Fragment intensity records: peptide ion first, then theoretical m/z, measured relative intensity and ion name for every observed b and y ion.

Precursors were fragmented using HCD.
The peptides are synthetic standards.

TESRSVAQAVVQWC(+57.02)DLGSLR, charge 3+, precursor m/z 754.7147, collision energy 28
175.119	27	y(1)+
231.098	9	b(2)+
288.203	7	y(2)+
430.217	27	b(8)++
432.257	30	y(4)+
465.736	85	b(9)++
515.270	28	b(10)++
545.341	24	y(5)+
567.772	8	y(9)++
731.368	24	b(7)+
820.398	75	y(7)+
859.427	24	b(8)+
930.464	75	b(9)+
1006.477	100	y(8)+
1029.532	66	b(10)+
1134.536	61	y(9)+
1233.604	32	y(10)+
1256.659	13	b(12)+

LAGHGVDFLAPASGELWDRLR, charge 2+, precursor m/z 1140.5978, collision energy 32
175.119	20	y(1)+
288.203	8	y(2)+
379.209	7	b(4)+
436.230	8	b(5)+
444.304	37	y(3)+
535.299	15	b(6)+
650.326	51	b(7)+
685.862	3	y(12)++
742.404	4	y(13)++
797.394	20	b(8)+
815.939	100	y(14)++
858.494	6	y(6)+
873.452	8	y(15)++
910.478	21	b(9)+
951.497	11	y(17)++
981.515	32	b(10)+
1020.026	15	y(18)++
1048.537	24	y(19)++
1053.542	5	b(20)++
1084.056	5	y(20)++
1131.591	96	y(9)+
1299.680	16	y(11)+
1370.718	11	y(12)+
1422.701	4	b(15)+
1630.870	26	y(14)+
1745.897	5	y(15)+
1836.891	10	b(18)+

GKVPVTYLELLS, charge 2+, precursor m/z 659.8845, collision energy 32
106.050	7	y(1)+
186.124	38	b(2)+
219.134	41	y(2)+
285.192	24	b(3)+
332.218	3	y(3)+
373.216	2	b(7)++
382.245	3	b(4)+
429.758	8	b(8)++
481.313	14	b(5)+
494.279	15	b(9)++
550.821	8	b(10)++
582.361	10	b(6)+
745.424	16	b(7)+
858.508	18	b(8)+
987.551	100	b(9)+
1034.577	1	y(9)+
1100.635	91	b(10)+
1213.719	1	b(11)+

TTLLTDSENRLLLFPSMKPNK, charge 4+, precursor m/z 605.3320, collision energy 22
131.081	1	y(2)++
147.113	1	y(1)+
203.103	43	b(2)+
261.156	2	y(2)+
316.187	13	b(3)+
358.208	2	y(3)+
401.218	16	y(7)++
429.271	8	b(4)+
474.752	7	y(8)++
519.969	2	y(13)+++
530.318	2	b(5)+
531.294	3	y(9)++
562.984	1	y(14)+++
566.286	2	b(10)++
587.836	1	y(10)++
591.994	8	y(15)+++
622.828	2	b(11)++
630.336	13	y(16)+++
645.345	1	b(6)+
664.019	63	y(17)+++
679.370	3	b(12)++
701.714	56	y(18)+++
704.376	2	y(6)+
732.377	1	b(7)+
735.912	2	b(13)++
739.408	100	y(19)+++
773.091	5	y(20)+++
801.429	20	y(7)+
887.488	2	y(15)++
945.001	1	y(16)++
948.497	2	y(8)+
995.525	5	y(17)++
1061.581	2	y(9)+

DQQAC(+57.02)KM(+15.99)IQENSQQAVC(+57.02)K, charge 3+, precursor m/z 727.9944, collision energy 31
147.113	27	y(1)+
244.093	90	b(2)+
307.143	100	y(2)+
372.151	42	b(3)+
406.212	34	y(3)+
439.678	30	b(7)++
443.188	15	b(4)+
477.249	34	y(4)+
596.275	14	y(10)++
605.308	33	y(5)+
731.314	33	b(6)+
820.398	38	y(7)+
878.349	27	b(7)+
934.441	43	y(8)+
991.434	27	b(8)+
1063.484	60	y(9)+

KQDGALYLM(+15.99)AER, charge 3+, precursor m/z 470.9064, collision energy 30
175.119	23	y(1)+
257.161	4	b(2)+
261.621	5	y(4)++
304.162	9	y(2)+
318.163	17	y(5)++
375.199	56	y(3)+
388.701	1	b(7)++
399.694	6	y(6)++
429.209	4	b(4)+
500.246	45	b(5)+
522.234	96	y(4)+
613.330	100	b(6)+
635.318	67	y(5)+
776.394	59	b(7)+
798.381	23	y(6)+
889.478	9	b(8)+

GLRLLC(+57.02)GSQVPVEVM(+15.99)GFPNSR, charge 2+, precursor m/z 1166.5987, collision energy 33
175.119	54	y(1)+
327.214	33	b(3)+
473.247	49	y(4)+
620.315	15	y(5)+
677.337	35	y(6)+
705.382	11	b(13)++
713.413	13	b(6)+
923.440	16	y(8)+
985.525	29	b(9)+
1084.593	100	b(10)+
1248.604	44	y(11)+
1280.714	20	b(12)+
1409.757	89	b(13)+
1508.825	21	b(14)+
1562.763	13	y(14)+

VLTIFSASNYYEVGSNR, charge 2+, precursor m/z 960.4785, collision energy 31
175.119	10	y(1)+
213.160	40	b(2)+
314.207	62	b(3)+
376.194	5	y(3)+
427.292	4	b(4)+
433.215	46	y(4)+
532.284	27	y(5)+
661.326	16	y(6)+
747.336	5	y(13)++
824.390	29	y(7)+
987.453	16	y(8)+
1101.496	26	y(9)+
1188.528	69	y(10)+
1259.565	65	y(11)+
1346.597	100	y(12)+
1493.666	76	y(13)+
1606.750	8	y(14)+
1707.797	10	y(15)+

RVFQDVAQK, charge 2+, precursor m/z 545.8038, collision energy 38
147.113	22	y(1)+
256.177	5	b(2)+
266.156	5	b(4)++
275.171	7	y(2)+
323.669	6	b(5)++
346.208	9	y(3)+
373.203	1	b(6)++
403.245	8	b(3)+
408.722	1	b(7)++
445.277	6	y(4)+
531.304	9	b(4)+
560.304	1	y(5)+
646.331	100	b(5)+
688.362	1	y(6)+
745.399	24	b(6)+
816.436	25	b(7)+
835.431	1	y(7)+
934.499	1	y(8)+
944.495	7	b(8)+

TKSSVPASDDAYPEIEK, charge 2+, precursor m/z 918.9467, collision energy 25
147.113	1	y(1)+
230.150	10	b(2)+
276.155	3	y(2)+
317.182	3	b(3)+
389.239	2	y(3)+
404.214	2	b(4)+
503.282	50	b(5)+
600.335	1	b(6)+
615.335	18	y(5)+
667.809	5	y(12)++
671.372	2	b(7)+
717.343	2	y(13)++
758.404	1	b(8)+
778.398	2	y(6)+
804.375	1	y(15)++
849.435	5	y(7)+
868.423	2	y(16)++
873.431	2	b(9)+
964.462	3	y(8)+
988.458	4	b(10)+
1059.495	3	b(11)+
1079.489	2	y(9)+
1166.521	4	y(10)+
1222.559	10	b(12)+
1237.558	2	y(11)+
1334.611	100	y(12)+
1433.679	3	y(13)+
1448.654	1	b(14)+
1520.712	3	y(14)+
1561.738	3	b(15)+
1607.744	11	y(15)+
1690.781	1	b(16)+

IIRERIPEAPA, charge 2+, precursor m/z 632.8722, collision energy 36
187.108	100	y(2)+
258.145	16	y(3)+
334.714	12	b(5)++
391.256	7	b(6)++
484.240	12	y(5)+
504.303	70	b(8)++
519.788	10	y(9)++
539.822	19	b(9)++
882.468	9	y(8)+

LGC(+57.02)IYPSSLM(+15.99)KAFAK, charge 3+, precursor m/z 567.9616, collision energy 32
147.113	13	y(1)+
171.113	14	b(2)+
183.113	1	y(3)++
218.150	7	y(2)+
331.143	66	b(3)+
365.218	5	y(3)+
436.255	5	y(4)+
444.228	2	b(4)+
456.255	2	y(8)++
499.771	5	y(9)++
548.297	100	y(10)++
564.350	5	y(5)+
607.291	2	b(5)+
629.829	77	y(11)++
686.371	10	y(12)++
711.386	8	y(6)+
766.386	8	y(13)++
794.897	25	y(14)++
824.470	5	y(7)+
911.502	10	y(8)+
998.534	17	y(9)+
1095.587	49	y(10)+
1258.650	11	y(11)+

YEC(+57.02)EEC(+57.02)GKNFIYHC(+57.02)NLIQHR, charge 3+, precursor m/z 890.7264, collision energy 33
175.119	56	y(1)+
293.113	45	b(2)+
312.178	20	y(2)+
440.236	37	y(3)+
453.144	33	b(3)+
470.743	10	y(7)++
539.272	46	y(8)++
553.320	32	y(4)+
582.186	8	b(4)+
620.804	17	y(9)++
666.405	21	y(5)+
677.346	7	y(10)++
780.448	48	y(6)+
807.902	17	y(12)++
871.949	10	y(13)++
900.460	24	y(14)++
940.478	100	y(7)+
980.475	32	y(15)++
1044.996	36	y(16)++
1077.537	78	y(8)+
1109.518	21	y(17)++
1189.533	42	y(18)++
1240.600	55	y(9)+
1353.684	22	y(10)+
1614.796	10	y(12)+